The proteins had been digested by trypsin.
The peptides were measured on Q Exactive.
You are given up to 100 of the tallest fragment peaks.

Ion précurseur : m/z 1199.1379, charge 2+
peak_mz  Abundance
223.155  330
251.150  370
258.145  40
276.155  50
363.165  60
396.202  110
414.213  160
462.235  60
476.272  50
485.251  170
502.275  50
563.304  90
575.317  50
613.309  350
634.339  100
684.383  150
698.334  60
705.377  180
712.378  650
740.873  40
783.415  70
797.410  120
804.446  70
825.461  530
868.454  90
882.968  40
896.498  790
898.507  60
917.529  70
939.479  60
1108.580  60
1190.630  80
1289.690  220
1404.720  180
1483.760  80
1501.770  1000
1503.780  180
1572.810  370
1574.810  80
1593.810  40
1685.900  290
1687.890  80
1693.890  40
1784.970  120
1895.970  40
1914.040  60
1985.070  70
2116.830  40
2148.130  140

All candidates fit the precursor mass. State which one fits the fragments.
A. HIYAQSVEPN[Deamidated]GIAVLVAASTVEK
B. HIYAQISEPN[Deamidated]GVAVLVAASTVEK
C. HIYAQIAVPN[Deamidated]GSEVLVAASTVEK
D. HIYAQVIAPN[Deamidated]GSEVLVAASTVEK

HIYAQVIAPN[Deamidated]GSEVLVAASTVEK, option D. For the b and y ions, the match counts are 15 for A, 15 for B, 20 for C and 24 for D.

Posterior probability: 0.99
Fragment annotation: y2 = 276.16, y4 = 476.27, y5 = 563.30, y6 = 634.34, y7 = 705.38, y8 = 804.45, y9 = 917.53, y13 = 1289.69, y14 = 1404.72, y15 = 1501.77, y16 = 1572.81, y17 = 1685.90, y18 = 1784.97, b2 = 251.15, b3 = 414.21, b4 = 485.25, b5 = 613.31, b6 = 712.38, b7 = 825.46, b8 = 896.50, b10 = 1108.58, b14²⁺ = 740.87, b15 = 1593.81, b15²⁺ = 797.41, y2-H2O = 258.15, y15-H2O = 1483.76, b3-H2O = 396.20, a2 = 223.16, a6 = 684.38, parent-NH3²⁺ = 1190.63, int YAQ = 363.17, int YAQV = 462.24